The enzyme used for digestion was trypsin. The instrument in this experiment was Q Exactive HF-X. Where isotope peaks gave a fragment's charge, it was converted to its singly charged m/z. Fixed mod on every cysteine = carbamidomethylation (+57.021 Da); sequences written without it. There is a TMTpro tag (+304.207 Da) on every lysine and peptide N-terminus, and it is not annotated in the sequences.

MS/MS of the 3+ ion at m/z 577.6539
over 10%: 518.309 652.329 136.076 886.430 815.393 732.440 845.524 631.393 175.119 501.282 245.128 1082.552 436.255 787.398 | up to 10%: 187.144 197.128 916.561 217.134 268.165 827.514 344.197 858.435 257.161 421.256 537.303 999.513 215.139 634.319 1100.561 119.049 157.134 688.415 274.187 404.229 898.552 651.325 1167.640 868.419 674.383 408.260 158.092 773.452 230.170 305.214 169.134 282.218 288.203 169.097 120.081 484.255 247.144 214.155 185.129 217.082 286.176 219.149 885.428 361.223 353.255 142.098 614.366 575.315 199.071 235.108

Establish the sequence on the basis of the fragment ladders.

The precursor ion (m/z 577.6539, charge 3+) has a neutral mass of 1729.940 Da.

y series read C-terminus first; origin at water plus a proton (19.018):
y1 175.119: +156.101 = R
y2 274.187: +99.068 = V
y3 421.256: +147.069 = F
y4 518.309: +97.053 = P
y5 631.393: +113.084 = L/I
y6 732.440: +101.047 = T
y7 845.524: +113.084 = L/I
y8 916.561: +71.037 = A
The gap from the last y ion to the whole peptide (MH+) is 814.39, which corresponds to an unassigned stretch

b series, N-terminal residue first, counted from a proton (1.007):
b1 436.255: +435.248 = M with the terminal +304.21
b2 537.303: +101.048 = T
b3 652.329: +115.026 = D
b4 815.393: +163.064 = Y
b5 886.430: +71.037 = A
b6 999.513: +113.083 = L/I
b7 1100.561: +101.048 = T

The matched peptide reads MTDYALTIPFVR and has a calculated mass of 1729.940 Da. The masses do not tell L from I, so that choice is not read from the ladders.

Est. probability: 0.99
Explained peaks:
- y(1) +R, 175.119
- y(2) +V, 274.187
- y(3) +F, 421.256
- y(4) +P, 518.309
- y(5) +I, 631.393
- y(6) +T, 732.440
- y(7) +L, 845.524
- y(8) +A, 916.561
- b(1) +M, 436.255
- b(2) +T, 537.303
- b(3) +D, 652.329
- b(4) +Y, 815.393
- b(5) +A, 886.430
- b(6) +L, 999.513
- b(7) +T, 1100.561
- y(1)-NH3, 158.092
- y(2)-NH3, 257.161
- y(3)-NH3, 404.229
- y(4)-NH3, 501.282
- y(5)-NH3, 614.366
- y(7)-H2O, 827.514
- y(8)-H2O, 898.552
- b(3)-H2O, 634.319
- b(5)-H2O, 868.419
- b(7)-H2O, 1082.552
- a(1), 408.260
- a(4), 787.398
- a(5), 858.435
- int AL-CO, 157.134
- int AL, 185.129
- int LT-CO, 187.144
- int LT-H2O, 197.128
- int TD-H2O, 199.071
- int LT, 215.139
- int TD, 217.082
- int PF-CO, 217.134
- int FV-CO, 219.149
- int YA, 235.108
- int PF, 245.128
- int FV, 247.144
- int ALT-H2O, 268.165
- int ALT, 286.176
- int PFV, 344.197
- imm. F, 120.081
- imm. Y, 136.076
- whole tag, 305.214